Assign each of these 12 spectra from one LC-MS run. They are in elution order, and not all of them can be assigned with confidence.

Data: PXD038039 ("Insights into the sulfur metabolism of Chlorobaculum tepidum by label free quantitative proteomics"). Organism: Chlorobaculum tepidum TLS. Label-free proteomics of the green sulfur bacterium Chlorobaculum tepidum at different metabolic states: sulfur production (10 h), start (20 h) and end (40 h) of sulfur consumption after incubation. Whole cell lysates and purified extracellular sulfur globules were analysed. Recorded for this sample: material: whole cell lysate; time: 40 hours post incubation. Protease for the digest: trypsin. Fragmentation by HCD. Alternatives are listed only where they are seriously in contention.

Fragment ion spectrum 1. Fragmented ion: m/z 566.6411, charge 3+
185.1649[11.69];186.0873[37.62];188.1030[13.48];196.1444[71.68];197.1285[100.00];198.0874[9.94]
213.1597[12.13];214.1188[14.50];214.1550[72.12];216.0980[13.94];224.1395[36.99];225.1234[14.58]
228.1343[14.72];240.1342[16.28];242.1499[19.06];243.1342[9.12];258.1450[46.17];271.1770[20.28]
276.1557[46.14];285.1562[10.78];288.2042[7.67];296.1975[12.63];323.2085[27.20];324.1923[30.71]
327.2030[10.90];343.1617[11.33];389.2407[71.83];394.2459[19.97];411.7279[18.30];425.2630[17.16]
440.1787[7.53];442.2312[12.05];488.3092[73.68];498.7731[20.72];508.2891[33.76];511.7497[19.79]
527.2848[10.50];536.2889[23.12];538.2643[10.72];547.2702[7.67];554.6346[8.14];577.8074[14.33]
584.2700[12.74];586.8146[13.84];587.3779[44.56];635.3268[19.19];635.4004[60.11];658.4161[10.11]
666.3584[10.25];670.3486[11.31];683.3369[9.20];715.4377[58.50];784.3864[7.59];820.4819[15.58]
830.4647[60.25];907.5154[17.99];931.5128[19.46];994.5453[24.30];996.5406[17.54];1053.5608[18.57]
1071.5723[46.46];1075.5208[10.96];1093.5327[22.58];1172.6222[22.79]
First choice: QIVANTGT(-h2o)TDGAVVLEK, high, 85%
Modified residues: dehydration on T8
Elemental formula: C73H124N20O26
Calculated mass: 1696.8996 Da
Assigned peaks:
185.16,int. IV-CO
186.09,int. AN
188.10,int. NT-CO
198.09,int. NT-H2O
213.16,int. IV
214.16,a2
216.10,int. NT
224.14,b2-H2O
225.12,b2-NH3
228.13,int. GAV
242.15,b2
243.13,int. LE
258.15,y2-H2O
276.16,y2
285.16,int. VAN
323.21,b3-H2O
324.19,b3-NH3
327.20,int. GAVV
343.16,int. TGT(-h2o)T
389.24,y3
394.25,b4-H2O
488.31,y4
498.77,y10-H2O(2+)
508.29,b5-H2O
527.28,y11-H2O(2+)
536.29,y11(2+)
577.81,y12-H2O(2+)
586.81,y12(2+)
587.38,y5
635.33,y13-NH3(2+)
658.42,y6
666.36,b7-H2O
670.35,y14-H2O(2+)
715.44,y7
830.46,y8
931.51,y9
996.54,y10-H2O
1053.56,y11-H2O
1071.57,y11
1093.53,b12-H2O
1172.62,y12

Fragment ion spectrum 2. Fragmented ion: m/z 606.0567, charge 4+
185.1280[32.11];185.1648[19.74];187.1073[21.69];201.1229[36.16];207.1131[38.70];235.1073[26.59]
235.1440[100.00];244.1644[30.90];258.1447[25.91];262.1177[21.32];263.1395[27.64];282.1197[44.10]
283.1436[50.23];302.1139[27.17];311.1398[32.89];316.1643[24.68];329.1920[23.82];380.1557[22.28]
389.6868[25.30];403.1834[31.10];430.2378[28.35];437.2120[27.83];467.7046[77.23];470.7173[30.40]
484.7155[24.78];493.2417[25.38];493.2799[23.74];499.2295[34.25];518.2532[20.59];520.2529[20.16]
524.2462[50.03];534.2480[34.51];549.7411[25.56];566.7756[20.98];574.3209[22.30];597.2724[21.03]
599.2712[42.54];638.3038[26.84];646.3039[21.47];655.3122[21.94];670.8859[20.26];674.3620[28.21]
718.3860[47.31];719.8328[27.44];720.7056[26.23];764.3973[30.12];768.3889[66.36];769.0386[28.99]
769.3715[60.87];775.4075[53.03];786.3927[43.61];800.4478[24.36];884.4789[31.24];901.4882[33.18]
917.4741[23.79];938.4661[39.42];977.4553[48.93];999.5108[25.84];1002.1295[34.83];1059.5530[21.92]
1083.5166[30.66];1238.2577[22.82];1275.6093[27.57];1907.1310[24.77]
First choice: VYSGHIESGHELIDVQT(-h2o)GQLEK, low, 40%
Assigned peaks:
235.14,a2
258.14,y2-H2O
263.14,b2
282.12,int. SGH
437.21,b8(2+)
493.28,int. HELI
534.25,b10(2+)
574.32,y5
646.30,b12-H2O(2+)
655.31,b12(2+)
768.39,y7-NH3
769.37,b14(2+)
786.39,b7
884.48,y8
999.51,y9

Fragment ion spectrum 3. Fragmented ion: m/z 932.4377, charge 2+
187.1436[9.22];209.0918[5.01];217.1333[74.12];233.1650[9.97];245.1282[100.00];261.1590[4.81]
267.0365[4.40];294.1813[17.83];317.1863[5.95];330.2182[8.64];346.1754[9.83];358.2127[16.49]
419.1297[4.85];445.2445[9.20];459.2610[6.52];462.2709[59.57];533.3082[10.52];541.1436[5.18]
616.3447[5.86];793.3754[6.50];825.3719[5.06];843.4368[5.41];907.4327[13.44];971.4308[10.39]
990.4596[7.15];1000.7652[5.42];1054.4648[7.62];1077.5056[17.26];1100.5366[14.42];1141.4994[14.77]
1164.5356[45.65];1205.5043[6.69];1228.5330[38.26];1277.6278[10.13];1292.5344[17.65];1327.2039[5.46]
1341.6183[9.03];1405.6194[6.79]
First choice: LTPFISSM(ox)GSM(diox)MAPAFK, low, 50% / LTPFISSM(ox)GSMM(diox)APAFK, very low, 35%
The doubt is over which residue is modified.
Assigned peaks (top candidate):
187.14,a2
294.18,y2
346.18,int. TPF
358.21,int. PFI
445.24,y4-NH3
459.26,b4
462.27,y4
533.31,y5
793.38,y15-CH4SO(2+)
825.37,y15(2+)
971.43,y9
1054.46,y10-CH4SO
1141.50,y11-CH4SO
1205.50,y11
1228.53,y12-CH4SO
1292.53,y12
1341.62,y13-CH4SO
1405.62,y13

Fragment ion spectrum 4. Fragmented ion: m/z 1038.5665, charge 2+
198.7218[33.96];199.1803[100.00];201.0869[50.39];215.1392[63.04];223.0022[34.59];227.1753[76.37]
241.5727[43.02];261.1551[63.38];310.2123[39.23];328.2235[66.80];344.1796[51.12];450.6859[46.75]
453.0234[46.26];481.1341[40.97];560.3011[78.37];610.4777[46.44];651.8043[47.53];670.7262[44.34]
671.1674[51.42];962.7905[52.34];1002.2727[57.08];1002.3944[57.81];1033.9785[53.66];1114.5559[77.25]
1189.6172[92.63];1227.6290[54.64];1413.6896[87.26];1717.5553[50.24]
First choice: IITLEMGKPFSQAVAEVNK as its M+1 isotope, high, 90%
Modified residues: none
Elemental formula: C93H155N23O28S
Calculated mass: 2074.1133 Da
Assigned peaks:
199.18,a2
227.18,b2
261.16,y2
310.21,b3-H2O
328.22,b3
344.18,int. TLE
560.30,y5
1189.62,y11

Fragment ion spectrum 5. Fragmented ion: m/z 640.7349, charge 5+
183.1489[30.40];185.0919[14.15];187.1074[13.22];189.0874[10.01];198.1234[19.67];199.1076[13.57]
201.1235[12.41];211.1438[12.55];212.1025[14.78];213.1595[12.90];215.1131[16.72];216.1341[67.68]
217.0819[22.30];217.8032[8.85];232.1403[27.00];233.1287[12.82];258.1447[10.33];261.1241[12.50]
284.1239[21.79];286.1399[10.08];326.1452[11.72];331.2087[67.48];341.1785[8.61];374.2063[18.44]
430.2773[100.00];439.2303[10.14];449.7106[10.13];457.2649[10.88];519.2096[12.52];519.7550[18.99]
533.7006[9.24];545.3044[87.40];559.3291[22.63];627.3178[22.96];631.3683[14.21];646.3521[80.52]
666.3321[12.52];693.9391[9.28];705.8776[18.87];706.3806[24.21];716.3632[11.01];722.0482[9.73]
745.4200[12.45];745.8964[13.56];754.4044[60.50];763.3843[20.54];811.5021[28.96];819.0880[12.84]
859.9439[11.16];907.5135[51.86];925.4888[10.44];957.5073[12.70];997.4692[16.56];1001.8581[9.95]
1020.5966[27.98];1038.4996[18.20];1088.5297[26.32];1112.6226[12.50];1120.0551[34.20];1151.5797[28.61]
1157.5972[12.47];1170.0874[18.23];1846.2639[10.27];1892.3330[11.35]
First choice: SKPSTMSLVAHNLPNNPPRWPEVTDVVGR as its M+1 isotope, moderate, 80%
Assigned peaks:
183.15,int. LP-CO
185.09,int. PS
189.09,int. ST
198.12,b2-H2O
199.11,b2-NH3
201.12,int. SL
211.14,int. LP
212.10,int. PN
213.16,int. LV
215.11,y2-NH3
216.13,b2
217.08,int. TD
232.14,y2
286.14,int. PST
326.15,int. PNN
331.21,y3
430.28,y4
439.23,int. NLPN
545.30,y5
627.32,b12(2+)
646.35,y6
666.33,int. PRWPE
705.88,y12(2+)
706.38,y12(2+) isotope
745.42,y7
745.90,y13-NH3(2+)
754.40,y13(2+)
763.38,int. PPRWPE
1157.60,y10

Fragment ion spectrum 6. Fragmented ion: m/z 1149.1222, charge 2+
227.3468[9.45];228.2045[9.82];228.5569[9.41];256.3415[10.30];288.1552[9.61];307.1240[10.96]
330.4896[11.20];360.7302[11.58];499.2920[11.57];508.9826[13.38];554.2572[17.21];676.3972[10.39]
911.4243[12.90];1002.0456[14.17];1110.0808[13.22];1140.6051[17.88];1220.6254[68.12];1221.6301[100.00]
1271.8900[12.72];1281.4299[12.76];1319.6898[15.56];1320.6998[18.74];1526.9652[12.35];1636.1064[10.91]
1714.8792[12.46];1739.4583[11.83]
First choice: QILDLGLSHVPVLNKDYTDR as its M+1 isotope, low, 60%
Assigned peaks:
554.26,y4
911.42,y7
1220.63,y10
1221.63,y10 isotope
1319.69,y11
1320.70,y11 isotope

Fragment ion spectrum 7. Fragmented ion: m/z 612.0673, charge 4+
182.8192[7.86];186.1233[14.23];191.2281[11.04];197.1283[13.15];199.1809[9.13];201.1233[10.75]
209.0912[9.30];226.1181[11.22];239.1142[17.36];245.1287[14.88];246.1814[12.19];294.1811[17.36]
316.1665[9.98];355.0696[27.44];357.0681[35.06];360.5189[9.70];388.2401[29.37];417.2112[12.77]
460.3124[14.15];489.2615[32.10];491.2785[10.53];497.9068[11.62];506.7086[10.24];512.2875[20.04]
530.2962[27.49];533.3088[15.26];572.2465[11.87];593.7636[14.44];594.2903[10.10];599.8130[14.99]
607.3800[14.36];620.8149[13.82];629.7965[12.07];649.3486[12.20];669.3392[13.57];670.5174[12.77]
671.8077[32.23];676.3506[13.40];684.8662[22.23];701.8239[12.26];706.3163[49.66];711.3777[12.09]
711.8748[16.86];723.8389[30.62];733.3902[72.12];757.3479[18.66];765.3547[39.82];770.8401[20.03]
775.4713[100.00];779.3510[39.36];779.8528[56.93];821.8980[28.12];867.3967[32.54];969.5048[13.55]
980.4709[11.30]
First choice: unidentified

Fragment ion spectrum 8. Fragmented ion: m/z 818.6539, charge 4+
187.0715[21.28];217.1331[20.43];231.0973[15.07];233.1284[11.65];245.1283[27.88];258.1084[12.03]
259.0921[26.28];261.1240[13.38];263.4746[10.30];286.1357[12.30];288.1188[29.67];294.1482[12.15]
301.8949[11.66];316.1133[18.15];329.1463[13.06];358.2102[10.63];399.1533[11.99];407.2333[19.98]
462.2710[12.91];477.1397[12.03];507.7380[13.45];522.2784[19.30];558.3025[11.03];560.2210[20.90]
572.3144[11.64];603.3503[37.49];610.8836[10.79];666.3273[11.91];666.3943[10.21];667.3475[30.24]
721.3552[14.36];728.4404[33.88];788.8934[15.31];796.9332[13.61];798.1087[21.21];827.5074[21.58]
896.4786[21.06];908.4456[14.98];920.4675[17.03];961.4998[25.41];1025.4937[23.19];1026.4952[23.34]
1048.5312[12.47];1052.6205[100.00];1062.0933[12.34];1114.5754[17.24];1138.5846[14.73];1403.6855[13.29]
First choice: TGEELSAEQIHELFQKEYIGATEPYLM(ox)K as its M+1 isotope, low, 60%
Assigned peaks:
288.12,b3
294.15,y2
399.15,b4-H2O
407.23,y3
603.35,y5-CH4SO
667.35,y5
908.45,y15-H2O(2+)
961.50,y9-CH4SO
1025.49,y9
1026.50,y9 isotope
1138.58,y10

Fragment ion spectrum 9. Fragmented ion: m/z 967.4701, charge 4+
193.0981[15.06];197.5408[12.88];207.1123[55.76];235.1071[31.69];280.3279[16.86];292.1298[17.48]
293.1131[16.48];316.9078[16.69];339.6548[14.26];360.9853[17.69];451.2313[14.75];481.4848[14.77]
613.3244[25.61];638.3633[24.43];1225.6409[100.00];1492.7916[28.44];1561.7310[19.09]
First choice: SFGYSVIEN(deam)MVGHGIGSELHEEPAVPNYGRPHTGVK as its M+1 isotope, low, 55%
Assigned peaks:
207.11,a2
235.11,b2
292.13,b3
613.32,y11(2+)
638.36,y6
1225.64,y11
1492.79,y14

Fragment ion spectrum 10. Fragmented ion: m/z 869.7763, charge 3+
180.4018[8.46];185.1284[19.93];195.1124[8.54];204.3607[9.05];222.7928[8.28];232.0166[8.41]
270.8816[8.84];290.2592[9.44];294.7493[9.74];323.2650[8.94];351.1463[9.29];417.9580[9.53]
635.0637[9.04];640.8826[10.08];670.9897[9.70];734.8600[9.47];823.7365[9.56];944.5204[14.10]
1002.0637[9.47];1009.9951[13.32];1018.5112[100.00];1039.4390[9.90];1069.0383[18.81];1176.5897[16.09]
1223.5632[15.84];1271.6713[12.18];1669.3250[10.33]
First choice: ALASQTPGFAGAEIANAANEAALLASR plus a sodium ion in place of a proton (+21.982 Da), site not determined, low, 40%
Assigned peaks:
185.13,b2
944.52,y9
1010.00,y21-NH3(2+)
1018.51,y21(2+)
1069.04,y22(2+)
1176.59,y24(2+)
1223.56,b13
1271.67,y13

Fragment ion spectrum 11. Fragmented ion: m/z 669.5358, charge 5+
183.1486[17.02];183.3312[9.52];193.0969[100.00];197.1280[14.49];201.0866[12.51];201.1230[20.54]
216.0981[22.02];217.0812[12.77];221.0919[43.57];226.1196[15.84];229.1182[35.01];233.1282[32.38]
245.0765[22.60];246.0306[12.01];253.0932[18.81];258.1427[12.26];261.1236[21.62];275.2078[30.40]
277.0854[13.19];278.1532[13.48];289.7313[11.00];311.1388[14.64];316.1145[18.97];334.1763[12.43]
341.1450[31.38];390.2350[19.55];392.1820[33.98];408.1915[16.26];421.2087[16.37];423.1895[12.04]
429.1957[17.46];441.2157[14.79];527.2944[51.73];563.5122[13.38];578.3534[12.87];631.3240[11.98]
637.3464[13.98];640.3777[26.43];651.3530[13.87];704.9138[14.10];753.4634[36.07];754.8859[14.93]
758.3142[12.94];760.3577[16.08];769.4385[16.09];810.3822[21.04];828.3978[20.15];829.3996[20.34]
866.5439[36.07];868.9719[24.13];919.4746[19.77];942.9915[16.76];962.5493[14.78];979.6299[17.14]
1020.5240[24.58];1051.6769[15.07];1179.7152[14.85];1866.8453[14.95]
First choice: GYLSPYFVTNSETM(ox)EAELDEALILIHDKK as its M+1 isotope, high, 90%
Modified residues: oxidation on M14
Elemental formula: C150H232N34O50S
Calculated mass: 3341.6377 Da
Assigned peaks:
193.10,a2
221.09,b2
275.21,y2
316.11,int. DEA
334.18,b3
390.24,y3
408.19,int. PYF
421.21,b4
429.20,int. AELD
527.29,y4
640.38,y5
753.46,y6
810.38,b7-H2O
828.40,b7
829.40,b7 isotope
866.54,y7
868.97,y15(2+)
979.63,y8
1179.72,y10

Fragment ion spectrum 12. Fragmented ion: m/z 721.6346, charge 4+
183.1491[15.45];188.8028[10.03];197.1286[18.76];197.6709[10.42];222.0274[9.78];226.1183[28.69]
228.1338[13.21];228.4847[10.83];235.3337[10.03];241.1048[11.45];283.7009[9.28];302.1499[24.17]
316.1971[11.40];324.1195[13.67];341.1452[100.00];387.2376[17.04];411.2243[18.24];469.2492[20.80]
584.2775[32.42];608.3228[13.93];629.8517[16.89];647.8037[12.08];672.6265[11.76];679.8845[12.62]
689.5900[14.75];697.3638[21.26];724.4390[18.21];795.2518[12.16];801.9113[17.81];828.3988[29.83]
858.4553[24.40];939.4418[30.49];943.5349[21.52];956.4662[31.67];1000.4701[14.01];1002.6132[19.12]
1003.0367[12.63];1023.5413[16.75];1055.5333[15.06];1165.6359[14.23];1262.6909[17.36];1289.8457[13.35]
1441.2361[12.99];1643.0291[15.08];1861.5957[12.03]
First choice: IPGFPIVLHGASSVPQDLVQMIN(deam)AHGGK, high, 85%
Modified residues: deamidation on N23
Elemental formula: C130H207N35O37S
Calculated mass: 2882.5113 Da
Assigned peaks:
183.15,a2
302.15,int. PGF
341.15,int. PQD
469.25,y5
584.28,y6
629.85,b13-H2O(2+)
697.36,y7
724.44,b7
828.40,y8
858.46,b17(2+)
939.44,y9-NH3
956.47,y9
1055.53,y10